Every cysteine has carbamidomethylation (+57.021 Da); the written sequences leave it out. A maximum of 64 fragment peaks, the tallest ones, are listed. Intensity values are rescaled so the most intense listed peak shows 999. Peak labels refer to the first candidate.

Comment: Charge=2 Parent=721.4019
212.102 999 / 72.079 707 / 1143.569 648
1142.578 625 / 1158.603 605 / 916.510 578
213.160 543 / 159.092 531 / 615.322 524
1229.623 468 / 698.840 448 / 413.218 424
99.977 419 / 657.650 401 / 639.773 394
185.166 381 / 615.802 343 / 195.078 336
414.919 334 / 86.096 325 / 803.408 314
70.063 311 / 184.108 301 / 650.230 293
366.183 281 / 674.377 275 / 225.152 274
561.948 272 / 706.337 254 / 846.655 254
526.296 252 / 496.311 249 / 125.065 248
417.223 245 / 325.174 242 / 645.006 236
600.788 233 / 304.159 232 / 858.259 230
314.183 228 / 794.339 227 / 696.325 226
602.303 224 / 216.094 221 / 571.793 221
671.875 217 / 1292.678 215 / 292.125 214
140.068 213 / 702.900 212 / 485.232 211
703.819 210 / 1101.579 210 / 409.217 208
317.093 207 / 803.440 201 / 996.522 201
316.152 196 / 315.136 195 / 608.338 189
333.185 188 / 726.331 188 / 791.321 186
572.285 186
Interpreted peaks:
333.185 y3 +ASR
674.377 y6 +VEL
803.408 y7 +E
916.510 y8 +I
1101.579 y11 +GGA
1158.603 y12 +G
1229.623 y13 +A
615.322 y13^2+
671.875 y14^2+ +L
213.160 b2 +VL
526.296 b7
996.522 b11
185.166 a2
72.079 Imm-V
86.096 Imm-L/I
Proposed peptide: VLAGGGAIEVELASR 0.99
PTMs: none
Elemental formula: C62H108N18O21
Monoisotopic mass: 1440.7936 Da
Precursor error: -3.0 ppm
Intensity explained: 29%
Bond coverage: 9 of 14
Observed mass: 1440.789 Da

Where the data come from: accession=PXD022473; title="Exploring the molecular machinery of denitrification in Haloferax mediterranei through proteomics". The sample is from Haloferax mediterranei ATCC 33500. Enzyme: trypsin. The spectra were recorded with CID fragmentation.